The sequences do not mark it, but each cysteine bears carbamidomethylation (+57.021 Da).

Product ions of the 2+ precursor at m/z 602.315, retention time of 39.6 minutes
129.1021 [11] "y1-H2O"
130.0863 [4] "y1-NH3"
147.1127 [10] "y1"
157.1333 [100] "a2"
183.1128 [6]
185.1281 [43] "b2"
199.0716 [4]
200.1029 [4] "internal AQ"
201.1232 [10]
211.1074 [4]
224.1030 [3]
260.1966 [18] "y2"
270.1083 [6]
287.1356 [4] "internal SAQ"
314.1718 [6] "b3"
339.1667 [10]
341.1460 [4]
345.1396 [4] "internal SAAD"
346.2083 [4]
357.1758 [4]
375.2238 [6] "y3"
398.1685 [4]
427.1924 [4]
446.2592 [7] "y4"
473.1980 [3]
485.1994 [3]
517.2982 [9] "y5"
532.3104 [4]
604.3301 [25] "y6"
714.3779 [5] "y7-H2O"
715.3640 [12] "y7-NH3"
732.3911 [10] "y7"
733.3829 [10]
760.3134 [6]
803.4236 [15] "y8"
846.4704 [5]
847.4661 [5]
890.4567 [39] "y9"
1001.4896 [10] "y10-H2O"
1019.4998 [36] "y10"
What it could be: {"AIESAQSAADLK": 0.99}
Modifications: none | Bonds covered: 10 of 11 | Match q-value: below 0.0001 | Protein: E3 ubiquitin protein ligase (LOC113491748, A0A7E5V8V6) | Protein positions: 772-783 | Protein's organism: Trichoplusia ni | Order not fixed by the main ion series: A1-I2

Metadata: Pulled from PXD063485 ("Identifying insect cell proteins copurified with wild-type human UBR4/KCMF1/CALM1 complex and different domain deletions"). Species of origin: Trichoplusia ni. The sample: strain: High Five cells; material: purified recombinant human UBR4/KCMF1/CALM1 complex with copurified insect proteins; extract: HisTrap affinity and size-exclusion purification. Enzyme used for proteolysis: trypsin. Data were collected with HCD fragmentation on Orbitrap Exploris 480.